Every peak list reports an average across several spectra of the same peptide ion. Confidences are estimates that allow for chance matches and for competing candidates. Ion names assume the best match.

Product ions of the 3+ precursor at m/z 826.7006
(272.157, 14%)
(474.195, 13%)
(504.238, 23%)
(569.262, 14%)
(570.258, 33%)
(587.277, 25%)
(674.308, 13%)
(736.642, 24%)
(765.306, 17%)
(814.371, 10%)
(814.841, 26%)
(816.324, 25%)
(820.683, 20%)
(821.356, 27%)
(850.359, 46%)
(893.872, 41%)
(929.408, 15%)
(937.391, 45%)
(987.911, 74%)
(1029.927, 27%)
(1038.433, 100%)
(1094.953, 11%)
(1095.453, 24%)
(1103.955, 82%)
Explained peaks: y4 570.26, y6 +MD 816.32, y7 +I 929.41, y13++ 765.31, y14++ +V 814.84, y15++ +A 850.36, y16++ +S 893.87, y17++ +S 937.39, y18++ +T 987.91, y19++ +T 1038.43, y20++ +M 1103.96, b3 +SAI 272.16, b5 +MT 504.24, y19-NH3++ 1029.93, y20-H2O++ 1094.95, y20-NH3++ 1095.45, b6-H2O 587.28, b7-H2O 674.31, parent-H2O+++ 820.68
ID: SAIMTTSSAVDN[Deamidated]AGNQIMDEEHR
Assignment confidence: 55%
Runners-up: SAIMTTSSAVDNAGN[Deamidated]QIMDEEHR (25%); SAIMTTSSAVDNAGNQ[Deamidated]IMDEEHR (15%)
Positional isomers that this scan does not fully resolve.

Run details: The sample was taken from Zea mays. Precursor fragmentation: CID.